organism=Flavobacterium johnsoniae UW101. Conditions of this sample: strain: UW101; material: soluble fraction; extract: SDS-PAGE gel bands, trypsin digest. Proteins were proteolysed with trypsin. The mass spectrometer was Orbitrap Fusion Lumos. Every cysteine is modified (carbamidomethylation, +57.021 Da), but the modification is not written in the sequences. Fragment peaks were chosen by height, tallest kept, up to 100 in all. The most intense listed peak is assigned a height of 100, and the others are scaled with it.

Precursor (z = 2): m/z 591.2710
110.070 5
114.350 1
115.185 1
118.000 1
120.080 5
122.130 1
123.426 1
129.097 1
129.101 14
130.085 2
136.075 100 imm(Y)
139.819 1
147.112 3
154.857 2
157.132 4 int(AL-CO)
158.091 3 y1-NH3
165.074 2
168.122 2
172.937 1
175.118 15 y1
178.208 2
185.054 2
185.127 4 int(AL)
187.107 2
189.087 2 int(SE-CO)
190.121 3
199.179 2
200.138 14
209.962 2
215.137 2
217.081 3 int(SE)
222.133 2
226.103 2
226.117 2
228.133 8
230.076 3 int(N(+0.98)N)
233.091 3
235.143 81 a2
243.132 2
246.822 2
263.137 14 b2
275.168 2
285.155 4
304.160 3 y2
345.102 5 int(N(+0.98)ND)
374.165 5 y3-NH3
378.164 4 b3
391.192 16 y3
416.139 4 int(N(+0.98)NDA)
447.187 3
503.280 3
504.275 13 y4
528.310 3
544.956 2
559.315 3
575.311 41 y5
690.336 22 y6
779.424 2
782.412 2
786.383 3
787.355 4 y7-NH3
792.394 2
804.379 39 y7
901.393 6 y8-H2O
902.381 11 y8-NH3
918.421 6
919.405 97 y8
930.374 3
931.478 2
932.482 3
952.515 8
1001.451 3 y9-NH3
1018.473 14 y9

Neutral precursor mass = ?
The calculation (m/z − 1.00728) × 2 returns 1180.527 Da.

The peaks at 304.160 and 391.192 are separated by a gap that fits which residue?
Observed 87.032, residue mass 87.032, matched to serine (S).

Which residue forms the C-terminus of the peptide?
Residue: arginine (R).

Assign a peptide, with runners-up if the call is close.
YVN(+0.98)NDALSER (confidence 99%)